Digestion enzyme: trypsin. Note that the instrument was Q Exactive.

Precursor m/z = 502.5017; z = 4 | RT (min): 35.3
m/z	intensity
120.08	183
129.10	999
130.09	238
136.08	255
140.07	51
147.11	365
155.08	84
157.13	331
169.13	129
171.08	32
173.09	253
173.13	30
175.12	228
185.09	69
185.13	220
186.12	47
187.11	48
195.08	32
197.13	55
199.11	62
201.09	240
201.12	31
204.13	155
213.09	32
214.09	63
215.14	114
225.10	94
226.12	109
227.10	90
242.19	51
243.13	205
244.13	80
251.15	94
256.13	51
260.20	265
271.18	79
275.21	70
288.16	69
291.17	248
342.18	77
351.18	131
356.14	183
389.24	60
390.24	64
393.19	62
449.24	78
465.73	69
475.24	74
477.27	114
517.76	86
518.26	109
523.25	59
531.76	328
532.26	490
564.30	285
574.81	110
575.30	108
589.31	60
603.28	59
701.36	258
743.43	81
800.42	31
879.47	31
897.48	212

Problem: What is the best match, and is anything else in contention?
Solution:
1. IAETDKFM[+15.9949]SAPVHSSVSGK [secure]

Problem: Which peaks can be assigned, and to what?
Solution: y_1-18 at 129.10, y_1 at 147.11, a_2 at 157.13, y_6 at 564.30, y_7 at 701.36, y_3 at 291.17, y_1-17 at 130.09, b_2 at 185.13, y_9 at 897.48, imm(F) at 120.08, y_2 at 204.13, y_7^2+ at 351.18, y_5 at 477.27, internal VSG-18 at 226.12, internal VSG at 244.13, y_9^2+ at 449.24, y_7-18^2+ at 342.18, y_4 at 390.24, internal SAP at 256.13, y_2-17 at 187.11, y_2-18 at 186.12, y_9-18 at 879.47, y_8 at 800.42

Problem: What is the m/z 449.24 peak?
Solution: m/z 449.24 is due to y_9^2+, that is, the last 9 residues (PVHSSVSGK), charge 2+.